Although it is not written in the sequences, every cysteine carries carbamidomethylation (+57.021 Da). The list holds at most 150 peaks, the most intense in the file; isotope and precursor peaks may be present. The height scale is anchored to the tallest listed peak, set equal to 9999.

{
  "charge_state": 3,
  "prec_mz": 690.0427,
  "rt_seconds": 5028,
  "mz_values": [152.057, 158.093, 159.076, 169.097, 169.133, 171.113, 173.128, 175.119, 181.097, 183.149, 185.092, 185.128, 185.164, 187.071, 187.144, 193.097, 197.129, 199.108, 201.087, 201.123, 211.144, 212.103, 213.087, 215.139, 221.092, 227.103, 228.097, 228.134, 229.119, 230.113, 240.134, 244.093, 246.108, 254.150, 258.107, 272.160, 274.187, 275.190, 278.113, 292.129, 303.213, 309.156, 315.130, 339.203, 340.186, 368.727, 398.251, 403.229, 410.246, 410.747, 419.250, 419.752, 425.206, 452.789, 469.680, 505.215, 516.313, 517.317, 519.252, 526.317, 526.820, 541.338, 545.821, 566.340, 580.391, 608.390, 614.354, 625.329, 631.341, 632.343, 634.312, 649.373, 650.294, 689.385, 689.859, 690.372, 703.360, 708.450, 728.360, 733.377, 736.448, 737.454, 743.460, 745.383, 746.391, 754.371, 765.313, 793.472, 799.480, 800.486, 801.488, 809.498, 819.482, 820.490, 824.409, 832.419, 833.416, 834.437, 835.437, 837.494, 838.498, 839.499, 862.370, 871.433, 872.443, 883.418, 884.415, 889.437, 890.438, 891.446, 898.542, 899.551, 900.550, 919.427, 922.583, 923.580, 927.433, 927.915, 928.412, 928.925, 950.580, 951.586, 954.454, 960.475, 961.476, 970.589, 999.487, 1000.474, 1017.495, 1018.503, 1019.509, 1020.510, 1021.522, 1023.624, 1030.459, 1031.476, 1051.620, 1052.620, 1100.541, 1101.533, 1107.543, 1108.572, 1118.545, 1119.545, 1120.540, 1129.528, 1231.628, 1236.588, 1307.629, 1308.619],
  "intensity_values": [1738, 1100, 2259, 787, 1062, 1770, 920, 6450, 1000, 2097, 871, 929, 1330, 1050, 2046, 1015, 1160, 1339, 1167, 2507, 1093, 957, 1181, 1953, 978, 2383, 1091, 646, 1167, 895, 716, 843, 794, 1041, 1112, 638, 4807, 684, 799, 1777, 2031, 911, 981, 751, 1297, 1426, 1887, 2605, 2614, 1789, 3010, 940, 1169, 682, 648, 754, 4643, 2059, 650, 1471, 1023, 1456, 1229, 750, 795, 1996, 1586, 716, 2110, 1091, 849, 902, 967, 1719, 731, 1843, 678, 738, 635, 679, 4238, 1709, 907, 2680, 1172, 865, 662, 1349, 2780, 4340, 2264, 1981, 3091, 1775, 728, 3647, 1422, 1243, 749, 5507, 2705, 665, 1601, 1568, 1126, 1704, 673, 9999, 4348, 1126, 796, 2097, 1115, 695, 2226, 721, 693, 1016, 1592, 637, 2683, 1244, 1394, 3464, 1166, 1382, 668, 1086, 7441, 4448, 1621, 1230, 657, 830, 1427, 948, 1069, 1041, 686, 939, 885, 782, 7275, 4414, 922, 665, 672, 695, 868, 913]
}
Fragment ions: [(175.12, "y1 +R"), (274.19, "y2 +V"), (403.23, "y3 +E"), (516.31, "y4 +I"), (631.34, "y5 +D"), (745.38, "y6 +N"), (832.42, "y7 +S"), (889.44, "y8 +G"), (960.48, "y9 +A"), (1017.50, "y10 +G"), (1118.55, "y11 +T"), (1231.63, "y12 +L"), (171.11, "b2 +GL"), (398.25, "b4 +AR"), (608.39, "b6 +PI"), (736.45, "b7 +Q"), (368.73, "b7(2+)"), (837.49, "b8 +T"), (419.25, "b8(2+)"), (950.58, "b9 +L"), (1051.62, "b10 +T"), (526.32, "b10(2+)"), (158.09, "y1-NH3"), (728.36, "y6-NH3"), (871.43, "y8-H2O"), (999.49, "y10-H2O"), (1000.47, "y10-NH3"), (1100.54, "y11-H2O"), (819.48, "b8-H2O"), (410.25, "b8-H2O(2+)"), (545.82, "b11-H2O(2+)"), (580.39, "a6"), (708.45, "a7"), (809.50, "a8"), (922.58, "a9"), (1023.62, "a10"), (159.08, "int. TG"), (183.15, "int. PI-CO"), (185.13, "int. LA"), (187.14, "int. TL-CO"), (197.13, "int. TL-H2O"), (201.12, "int. DI-CO"), (211.14, "int. PI"), (212.10, "int. QT-H2O"), (215.14, "int. TL"), (229.12, "int. DI"), (230.11, "int. QT"), (254.15, "int. LTG-H2O"), (272.16, "int. LTG"), (339.20, "int. PIQ"), (275.19, "y2+i"), (410.75, "b8-H2O(2+)+i"), (419.75, "b8(2+)+i"), (517.32, "y4+i"), (526.82, "b10(2+)+i"), (632.34, "y5+i"), (737.45, "b7+i"), (746.39, "y6+i"), (820.49, "b8-H2O+i"), (833.42, "y7+i"), (838.50, "b8+i"), (839.50, "b8+2i"), (872.44, "y8-H2O+i"), (890.44, "y8+i"), (891.45, "y8+2i"), (923.58, "a9+i"), (951.59, "b9+i"), (961.48, "y9+i"), (1018.50, "y10+i"), (1019.51, "y10+2i"), (1020.51, "y10+3i"), (1052.62, "b10+i"), (1119.55, "y11+i"), (1120.54, "y11+2i")]
Rank 1: GLARPIQTLTGAGSNDIEVR (0.99)
Chemical formula: C87H150N28O30 | Error: -0.5 ppm | Protein match: Protein translocase subunit SecD (secD, Q5LR11) | Position in protein: 143-162 | Organism: Ruegeria pomeroyi | Measured neutral mass: 2067.106 Da

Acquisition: The study's record names Alteromonas macleodii and Ruegeria pomeroyi DSS-3. Sample details: strain: DSS-3; material: cells; medium: glucose + acetate. The proteins underwent trypsin digestion. Instrument | Orbitrap Fusion.